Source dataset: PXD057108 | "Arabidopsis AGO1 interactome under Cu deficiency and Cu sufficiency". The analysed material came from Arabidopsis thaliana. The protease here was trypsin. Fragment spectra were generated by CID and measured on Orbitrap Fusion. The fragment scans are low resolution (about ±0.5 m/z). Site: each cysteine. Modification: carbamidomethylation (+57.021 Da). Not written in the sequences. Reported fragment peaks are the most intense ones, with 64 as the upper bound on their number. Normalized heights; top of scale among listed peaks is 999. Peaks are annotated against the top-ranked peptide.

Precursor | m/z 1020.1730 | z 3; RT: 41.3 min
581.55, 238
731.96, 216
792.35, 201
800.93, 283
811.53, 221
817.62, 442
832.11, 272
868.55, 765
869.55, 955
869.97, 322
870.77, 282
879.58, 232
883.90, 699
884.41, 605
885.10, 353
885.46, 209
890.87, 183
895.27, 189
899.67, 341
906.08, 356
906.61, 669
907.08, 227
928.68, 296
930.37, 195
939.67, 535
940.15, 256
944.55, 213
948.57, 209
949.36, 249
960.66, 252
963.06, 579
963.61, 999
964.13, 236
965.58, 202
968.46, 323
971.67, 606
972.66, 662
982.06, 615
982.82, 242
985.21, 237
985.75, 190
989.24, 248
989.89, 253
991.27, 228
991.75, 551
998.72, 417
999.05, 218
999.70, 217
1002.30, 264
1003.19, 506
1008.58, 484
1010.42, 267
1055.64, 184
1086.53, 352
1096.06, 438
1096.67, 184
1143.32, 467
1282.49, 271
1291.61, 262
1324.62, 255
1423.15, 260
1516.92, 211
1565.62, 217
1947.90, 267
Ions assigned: 868.55 is y9; 883.90 is y18^2; 1055.64 is y21^2; 906.08 is y27^3; 1423.15 is y28^2; 982.06 is y29^3; 1291.61 is b12; 1516.92 is b14; 930.37 is b9-H2O; 1008.58 is b19-H2O^2; 1086.53 is b21-H2O^2
Proposed sequence: NVEACSLSSSQQPKPSFVSGVPNSSAPPAK picked at isotope +1
Confidence: outside chance
Next best: NVEACSLSSSQQPKPSFVSGVPN[Deamidated]SSAPPAK (outside chance); NVEACSLSSSQQ[Deamidated]PKPSFVSGVPNSSAPPAK (outside chance); NVEACSLSSSQ[Deamidated]QPKPSFVSGVPNSSAPPAK (outside chance)
Measured neutral mass: 3057.497 Da (M+1 peak)